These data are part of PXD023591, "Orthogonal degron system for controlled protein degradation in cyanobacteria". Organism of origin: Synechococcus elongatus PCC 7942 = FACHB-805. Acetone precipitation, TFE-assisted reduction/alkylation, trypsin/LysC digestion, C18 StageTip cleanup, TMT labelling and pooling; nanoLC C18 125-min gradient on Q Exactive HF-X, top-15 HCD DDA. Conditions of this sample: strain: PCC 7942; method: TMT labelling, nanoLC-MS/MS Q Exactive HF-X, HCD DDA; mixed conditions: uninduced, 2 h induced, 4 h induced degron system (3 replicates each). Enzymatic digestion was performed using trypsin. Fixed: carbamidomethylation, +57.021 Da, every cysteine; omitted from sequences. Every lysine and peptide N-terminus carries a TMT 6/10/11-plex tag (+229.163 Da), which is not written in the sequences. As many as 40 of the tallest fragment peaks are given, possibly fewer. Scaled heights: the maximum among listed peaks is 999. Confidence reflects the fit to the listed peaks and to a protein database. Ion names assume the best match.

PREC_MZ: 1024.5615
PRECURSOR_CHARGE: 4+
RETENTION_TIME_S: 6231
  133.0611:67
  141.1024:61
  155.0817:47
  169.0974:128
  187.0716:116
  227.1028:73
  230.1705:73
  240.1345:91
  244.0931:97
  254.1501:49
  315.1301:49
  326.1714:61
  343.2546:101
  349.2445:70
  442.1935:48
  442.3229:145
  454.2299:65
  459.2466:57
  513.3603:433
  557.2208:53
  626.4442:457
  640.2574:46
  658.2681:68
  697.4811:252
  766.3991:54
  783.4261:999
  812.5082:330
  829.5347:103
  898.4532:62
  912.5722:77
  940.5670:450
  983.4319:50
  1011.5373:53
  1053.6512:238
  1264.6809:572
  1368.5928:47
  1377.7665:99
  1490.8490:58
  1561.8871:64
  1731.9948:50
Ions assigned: 459.2466 is y3, 783.4261 is y6, 898.4532 is y7, 1011.5373 is y8, 1264.6809 is y11, 1377.7665 is y12, 1490.8490 is y13, 1561.8871 is y14, 1731.9948 is y16, 343.2546 is b1, 442.3229 is b2, 513.3603 is b3, 626.4442 is b4, 697.4811 is b5, 812.5082 is b6, 940.5670 is b7, 1053.6512 is b8, 766.3991 is y6-NH3, 912.5722 is a7, 141.1024 is internal PA-CO, 155.0817 is internal PG, 169.0974 is internal PA, 187.0716 is internal AD, 227.1028 is internal PE, 240.1345 is internal PAA, 244.0931 is internal DQ, 254.1501 is internal PGV, 315.1301 is internal ADQ, 326.1714 is internal PEV, 442.1935 is internal PAASD, 454.2299 is internal DQLP, 557.2208 is internal PAASDD, 230.1705 is intact tag
Proposed peptide: IVAIADQLPAASDDTPEVQAEGLALLPGVIDPQVHFR
Chance of being right: 90%
Lower-ranked matches: n/a
Modifications: only the fixed ones
Cleavages seen: 17 of 36
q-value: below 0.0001
Taxon: Synechococcus elongatus
Measured neutral mass: 4094.217 Da